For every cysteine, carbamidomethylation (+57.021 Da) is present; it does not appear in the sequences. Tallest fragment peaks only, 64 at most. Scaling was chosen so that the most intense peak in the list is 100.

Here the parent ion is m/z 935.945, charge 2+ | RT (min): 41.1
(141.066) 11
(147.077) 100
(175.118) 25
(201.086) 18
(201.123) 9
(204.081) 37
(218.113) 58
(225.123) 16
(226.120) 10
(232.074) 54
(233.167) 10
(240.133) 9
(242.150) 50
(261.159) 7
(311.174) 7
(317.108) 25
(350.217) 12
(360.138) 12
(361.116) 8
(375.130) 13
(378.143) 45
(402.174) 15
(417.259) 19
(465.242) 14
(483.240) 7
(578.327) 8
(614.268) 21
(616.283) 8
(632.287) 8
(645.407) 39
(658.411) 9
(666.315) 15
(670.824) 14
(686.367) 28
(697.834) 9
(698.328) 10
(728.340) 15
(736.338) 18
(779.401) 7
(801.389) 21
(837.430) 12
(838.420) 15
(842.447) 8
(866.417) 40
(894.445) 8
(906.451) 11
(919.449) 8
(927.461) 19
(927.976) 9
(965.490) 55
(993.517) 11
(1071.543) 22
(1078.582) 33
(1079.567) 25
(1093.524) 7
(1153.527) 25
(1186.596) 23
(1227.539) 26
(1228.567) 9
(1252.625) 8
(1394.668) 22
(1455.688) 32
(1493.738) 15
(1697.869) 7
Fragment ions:
147.077: y1+
201.086: y2-NH3+
218.113: y2+
225.123: b2-NH3+
242.150: b2+
317.108: SND internal
350.217: LHV internal
361.116: y3-NH3+
375.130: CVD internal
378.143: y3+
402.174: b3+
465.242: VDLH internal
483.240: b8++
616.283: b5+
697.834: b12++
838.420: a7+
866.417: b7+
965.490: b8+
1078.582: b9+
1394.668: b12+
1493.738: b13+
Top candidate: LQCVDLHVISNDVCAQ (confident)
Mods: only the fixed ones
Chemical formula: C77H127N23O27S2
Calculated monoisotopic mass: 1869.8713 Da
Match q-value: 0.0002
From protein: Prostate-specific antigen (KLK3, P07288)
Protein positions: 171-186
Precursor neutral mass: 1869.875 Da
Termini: one end was not made by the enzyme

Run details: The sample was obtained from Homo sapiens. Ejaculate split; centrifugation separated seminal plasma and PBS-washed spermatozoa. SDS lysis, 1D-gel concentration, in-gel trypsin digestion. Nano-LC (Ultimate 3000) on a Q Exactive HF Orbitrap, label-free shotgun. Sample conditions: material: whole ejaculate; clinical group: healthy normozoospermic fertile. Proteolytic enzyme: trypsin. The instrument used was Q Exactive HF.